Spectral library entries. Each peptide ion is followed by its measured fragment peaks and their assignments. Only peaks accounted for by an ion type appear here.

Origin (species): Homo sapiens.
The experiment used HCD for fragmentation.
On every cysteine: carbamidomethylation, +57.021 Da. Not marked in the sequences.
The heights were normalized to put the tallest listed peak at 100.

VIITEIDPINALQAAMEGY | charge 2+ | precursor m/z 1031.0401
<p m="136.077" h="29"/> = imm(Y)|<p m="175.092" h="14"/> = int(AM-28)|<p m="182.083" h="58"/> = y1|<p m="185.166" h="45"/> = a2|<p m="200.105" h="17"/> = int(QA)|<p m="203.087" h="23"/> = int(AM)
<p m="213.162" h="100"/> = b2|<p m="215.141" h="13"/> = int(IT)|<p m="231.099" h="19"/> = int(TE)|<p m="233.098" h="22"/> = int(ME-28)|<p m="239.104" h="23"/> = y2|<p m="242.152" h="15"/> = int(LQ)
<p m="261.093" h="73"/> = int(ME)|<p m="271.143" h="19"/> = int(QAA)|<p m="313.190" h="12"/> = int(ALQ)|<p m="318.115" h="31"/> = int(MEG)|<p m="325.189" h="20"/> = int(PIN)|<p m="326.173" h="21"/> = int(IDP)
<p m="326.246" h="41"/> = b3|<p m="332.129" h="21"/> = int(AME)|<p m="344.185" h="26"/> = int(ITE)|<p m="350.137" h="41"/> = y3-18|<p m="368.148" h="33"/> = y3|<p m="396.227" h="29"/> = int(PINA)
<p m="403.167" h="14"/> = int(AAME)|<p m="409.284" h="20"/> = b4-18|<p m="427.294" h="29"/> = b4|<p m="457.271" h="23"/> = int(IITE)|<p m="459.212" h="29"/> = int(TEID)|<p m="499.190" h="38"/> = y4
<p m="509.314" h="19"/> = int(PINAL)|<p m="538.328" h="59"/> = b5-18|<p m="556.339" h="83"/> = b5|<p m="570.228" h="12"/> = y5|<p m="637.371" h="36"/> = int(PINALQ)|<p m="641.270" h="12"/> = y6
<p m="651.418" h="13"/> = b6-18|<p m="669.428" h="51"/> = b6|<p m="769.322" h="15"/> = y7|<p m="784.453" h="49"/> = b7|<p m="994.591" h="17"/> = b9|<p m="1108.633" h="12"/> = b10
<p m="1179.672" h="65"/> = b11|<p m="1292.758" h="15"/> = b12
Reliability: very strong

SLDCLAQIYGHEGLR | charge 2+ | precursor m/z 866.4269
<p m="110.072" h="16"/> = imm(H)|<p m="133.043" h="8"/> = imm(C(cam))|<p m="136.076" h="15"/> = imm(Y)|<p m="173.129" h="7"/> = a2|<p m="175.119" h="29"/> = y1|<p m="200.104" h="6"/> = int(AQ)
<p m="201.124" h="6"/> = b2|<p m="242.150" h="3"/> = int(QI)|<p m="345.225" h="22"/> = y3|<p m="458.172" h="12"/> = b4-18|<p m="473.220" h="8"/> = int(CLAQ)|<p m="474.273" h="13"/> = y4
<p m="476.182" h="13"/> = b4|<p m="571.256" h="10"/> = b5-18|<p m="572.305" h="8"/> = y10^2|<p m="642.296" h="7"/> = b6-18|<p m="660.304" h="10"/> = b6|<p m="668.349" h="53"/> = y6
<p m="770.354" h="6"/> = b7-18|<p m="788.356" h="3"/> = b7|<p m="831.413" h="100"/> = y7|<p m="857.423" h="8"/> = precursor-18^2|<p m="901.441" h="9"/> = b8|<p m="944.497" h="62"/> = y8
<p m="1055.525" h="14"/> = y9-17|<p m="1072.559" h="67"/> = y9|<p m="1126.555" h="4"/> = y10-17|<p m="1143.595" h="79"/> = y10|<p m="1256.683" h="17"/> = y11
Reliability: very strong